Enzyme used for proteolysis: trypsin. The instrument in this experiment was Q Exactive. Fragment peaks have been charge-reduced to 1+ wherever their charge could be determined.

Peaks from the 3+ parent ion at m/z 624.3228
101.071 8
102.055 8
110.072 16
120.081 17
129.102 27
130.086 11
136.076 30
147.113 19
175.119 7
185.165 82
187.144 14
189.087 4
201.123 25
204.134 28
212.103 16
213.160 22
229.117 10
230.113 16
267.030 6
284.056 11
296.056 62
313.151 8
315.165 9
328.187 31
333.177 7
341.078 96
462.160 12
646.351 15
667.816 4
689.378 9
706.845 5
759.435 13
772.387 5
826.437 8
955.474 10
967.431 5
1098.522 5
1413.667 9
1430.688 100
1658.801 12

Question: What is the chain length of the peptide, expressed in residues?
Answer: The peptide is 17 residues long.

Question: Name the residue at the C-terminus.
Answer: K = lysine.

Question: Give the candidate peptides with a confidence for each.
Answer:
#1 VIDLPNTYEHGSVIEGK | 0.99

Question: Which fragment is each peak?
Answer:
immonium E: 102.06
immonium H: 110.07
y1-H2O: 129.10
y1-NH3: 130.09
immonium Y: 136.08
y1: 147.11
a2: 185.17
internal ID-CO: 201.12
y2: 204.13
internal PN: 212.10
b2: 213.16
internal ID: 229.12
internal PNT: 313.15
y3-H2O: 315.17
b3: 328.19
y3: 333.18
y7: 689.38
y13-H2O++: 706.85
y14++: 772.39
y8: 826.44
y13-NH3: 1413.67
y13: 1430.69
y15: 1658.80

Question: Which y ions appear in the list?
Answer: y1, y2, y3, y7, y8, y13, y14 and y15.

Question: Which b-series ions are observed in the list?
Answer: b2 and b3.

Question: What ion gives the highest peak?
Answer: m/z 1430.688 is y13: the last 13 residues (PNTYEHGSVIEGK), charge 1+.